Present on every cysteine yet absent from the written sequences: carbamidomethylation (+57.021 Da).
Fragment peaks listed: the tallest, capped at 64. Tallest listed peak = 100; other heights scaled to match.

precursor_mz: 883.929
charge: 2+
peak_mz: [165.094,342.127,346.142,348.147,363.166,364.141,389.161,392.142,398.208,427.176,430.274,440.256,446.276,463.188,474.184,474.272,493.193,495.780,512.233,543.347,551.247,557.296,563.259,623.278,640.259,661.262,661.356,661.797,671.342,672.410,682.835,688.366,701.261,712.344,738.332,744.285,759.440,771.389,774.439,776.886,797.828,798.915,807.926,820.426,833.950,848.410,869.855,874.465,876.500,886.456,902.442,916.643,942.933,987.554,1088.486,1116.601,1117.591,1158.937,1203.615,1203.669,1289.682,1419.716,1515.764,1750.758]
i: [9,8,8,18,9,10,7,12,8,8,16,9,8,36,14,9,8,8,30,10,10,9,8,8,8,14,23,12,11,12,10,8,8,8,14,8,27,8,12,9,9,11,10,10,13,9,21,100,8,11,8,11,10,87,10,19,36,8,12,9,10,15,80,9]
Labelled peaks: 430.274 -> y4; 672.410 -> y6; 759.440 -> y7; 874.465 -> y8; 987.554 -> y9; 1116.601 -> y10; 1203.615 -> y11; 1419.716 -> y13; 848.410 -> y15^2; 463.188 -> b4; 493.193 -> internal EFDT
Top hit: AEFDTSEIDSEIAALR - 0.99
Modified residues: none; Share of listed intensity explained: 35%; Bonds covered: 10 of 15; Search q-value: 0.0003; Protein: Mannose-binding protein C (Mbl2, P41317); Position in protein: 97-112

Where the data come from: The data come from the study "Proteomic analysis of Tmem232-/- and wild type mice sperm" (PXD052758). Sample source (organism): Mus musculus. Experimental condition: material: sperm from caudal epididymis; time: 8 weeks old; multiplexed genotypes: Tmem232 knockout and wild type. The protease here was trypsin. For these measurements the instrument was timsTOF Pro. Peaks come from MaxQuant's processed lists, in which most multiply charged fragments are given as 1+.